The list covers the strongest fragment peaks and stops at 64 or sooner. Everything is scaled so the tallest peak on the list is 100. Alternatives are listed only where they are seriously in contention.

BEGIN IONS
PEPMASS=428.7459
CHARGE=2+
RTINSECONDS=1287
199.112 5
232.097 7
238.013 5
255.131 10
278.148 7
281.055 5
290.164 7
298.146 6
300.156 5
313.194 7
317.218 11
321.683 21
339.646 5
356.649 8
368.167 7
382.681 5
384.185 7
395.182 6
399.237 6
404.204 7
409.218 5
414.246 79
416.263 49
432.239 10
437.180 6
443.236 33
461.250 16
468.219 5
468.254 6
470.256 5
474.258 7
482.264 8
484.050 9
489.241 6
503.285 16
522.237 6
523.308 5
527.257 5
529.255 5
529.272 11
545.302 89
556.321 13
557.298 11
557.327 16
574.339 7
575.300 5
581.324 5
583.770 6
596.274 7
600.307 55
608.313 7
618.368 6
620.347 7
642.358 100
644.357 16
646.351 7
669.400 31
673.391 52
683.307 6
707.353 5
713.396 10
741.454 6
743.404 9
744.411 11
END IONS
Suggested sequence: LTPEALGR [95%]
Modifications: none; Molecular formula: C37H65N11O12; Theoretical neutral mass: 855.4814 Da; Error: -4.9 ppm; Bonds covered: 4 of 7; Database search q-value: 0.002; Species: Caulobacter vibrioides; Neutral mass: 855.477 Da
Ions assigned:
416.263	y4
545.302	y5 +E
642.358	y6 +P
321.683	y6++
743.404	y7 +T
399.237	y4-NH3

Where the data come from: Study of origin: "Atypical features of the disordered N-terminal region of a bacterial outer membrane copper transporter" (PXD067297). Taxonomy: Caulobacter vibrioides NA1000. Sample conditions: strain: NA1000; medium: PYE. The protease here was trypsin. Measurements were performed with timsTOF Pro as the instrument.